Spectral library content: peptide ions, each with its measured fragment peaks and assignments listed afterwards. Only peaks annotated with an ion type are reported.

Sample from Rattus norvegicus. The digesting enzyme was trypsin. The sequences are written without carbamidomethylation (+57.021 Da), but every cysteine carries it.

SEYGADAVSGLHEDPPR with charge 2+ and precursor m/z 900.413
* 136.075|86 (immonium Y)
* 175.119|180 (y1)
* 217.082|83 (b2)
* 351.214|87 (y3-H2O)
* 369.224|999 (y3)
* 407.156|75 (int YGAD)
* 750.355|86 (y6)
* 920.451|65 (y8)
* 1007.490|255 (y9)
* 1106.559|135 (y10)
* 1177.592|97 (y11)
* 1292.630|137 (y12)
* 1420.685|84 (y14)
* 1431.600|151 (b14)
Conf.: 99%